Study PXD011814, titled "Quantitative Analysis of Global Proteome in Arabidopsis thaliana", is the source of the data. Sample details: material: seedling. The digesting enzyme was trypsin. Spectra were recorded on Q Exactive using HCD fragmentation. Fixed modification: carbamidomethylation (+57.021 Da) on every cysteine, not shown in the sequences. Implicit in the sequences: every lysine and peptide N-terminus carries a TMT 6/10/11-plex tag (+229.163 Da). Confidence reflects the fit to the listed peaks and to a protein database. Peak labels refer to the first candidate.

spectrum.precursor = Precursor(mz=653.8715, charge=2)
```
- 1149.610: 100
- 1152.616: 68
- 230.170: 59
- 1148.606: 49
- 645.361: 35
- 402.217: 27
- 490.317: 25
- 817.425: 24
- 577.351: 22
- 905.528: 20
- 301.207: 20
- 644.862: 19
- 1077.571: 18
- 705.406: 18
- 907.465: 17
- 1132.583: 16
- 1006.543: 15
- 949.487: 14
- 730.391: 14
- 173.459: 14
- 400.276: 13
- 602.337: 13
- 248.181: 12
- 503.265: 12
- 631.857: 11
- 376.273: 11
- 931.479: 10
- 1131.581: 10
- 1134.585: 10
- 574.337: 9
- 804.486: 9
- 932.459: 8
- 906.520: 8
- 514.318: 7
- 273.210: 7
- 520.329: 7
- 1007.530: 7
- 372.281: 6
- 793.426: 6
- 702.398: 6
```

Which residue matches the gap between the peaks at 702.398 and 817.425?
That is a gap of 115.027, so it matches aspartate (D) (residue mass 115.027).

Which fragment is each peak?
376.273: y1+ | 490.317: y2+ | 793.426: y5+ | 907.465: y6+ | 1006.543: y7+ | 301.207: b1+ | 400.276: b2+ | 514.318: b3+ | 702.398: b5+ | 817.425: b6+ | 931.479: b7+ | 273.210: a1+ | 372.281: a2+ | 644.862: parent-H2O++ | 645.361: parent-NH3++ | 230.170: cleaved tag

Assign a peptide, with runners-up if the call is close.
AVNSTDNK (prob. 0.99)

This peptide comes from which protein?
MAR-binding filament-like protein 1 (MFP1, Q9LW85), residues 697 to 704; the same sequence is also encoded elsewhere (other genes: 2).

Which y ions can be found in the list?
y1, y2, y5, y6 and y7.

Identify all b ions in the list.
b1, b2, b3, b5, b6 and b7.

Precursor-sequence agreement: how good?
Theory gives m/z 653.8720; the error is then -0.7 ppm.